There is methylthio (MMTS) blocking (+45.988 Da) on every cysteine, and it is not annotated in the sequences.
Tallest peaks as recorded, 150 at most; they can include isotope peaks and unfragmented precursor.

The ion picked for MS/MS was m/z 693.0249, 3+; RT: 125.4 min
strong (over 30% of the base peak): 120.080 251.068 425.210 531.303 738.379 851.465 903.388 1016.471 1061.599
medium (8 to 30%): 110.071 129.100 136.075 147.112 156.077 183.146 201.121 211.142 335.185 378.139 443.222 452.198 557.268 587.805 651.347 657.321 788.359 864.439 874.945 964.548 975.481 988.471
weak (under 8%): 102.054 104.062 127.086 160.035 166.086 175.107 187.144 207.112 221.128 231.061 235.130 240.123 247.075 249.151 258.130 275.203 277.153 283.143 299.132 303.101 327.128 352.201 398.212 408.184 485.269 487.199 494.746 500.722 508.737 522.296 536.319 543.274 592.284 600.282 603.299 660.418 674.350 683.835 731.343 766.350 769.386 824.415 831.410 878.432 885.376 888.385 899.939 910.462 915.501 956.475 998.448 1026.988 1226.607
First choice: KEGGLGDMDIPILSDFNKK
Match confidence: firm, 99%
Modifications: none; Calculated mass: 2076.0561 Da; Intensity explained: 55%; Backbone bonds with an ion: 12 of 18; Residues whose order the peaks leave open: K1-E2, G3-L5, G6-D7, F16-K18
Matched peaks: 147.112 (y1), 536.319 (y4), 651.347 (y5), 738.379 (y6), 851.465 (y7), 964.548 (y8), 1061.599 (y9), 531.303 (y9++), 910.462 (y17++), 485.269 (b5), 657.321 (b7), 788.359 (b8), 903.388 (b9), 452.198 (b9++), 1016.471 (b10), 508.737 (b10++), 557.268 (b11++), 1226.607 (b12), 522.296 (y9-H2O++), 885.376 (b9-H2O), 988.471 (a10), 211.142 (internal IP), 247.075 (internal DM), 102.054 (E immonium), 120.080 (F immonium)

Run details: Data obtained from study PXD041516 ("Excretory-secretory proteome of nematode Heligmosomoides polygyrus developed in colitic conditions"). This one is from Heligmosomoides polygyrus bakeri. Conditions of this sample: material: excretory-secretory products; time: L4 stage (6 days post infection). The proteins were cleaved with trypsin. Measurements were performed with LTQ Orbitrap Elite as the instrument.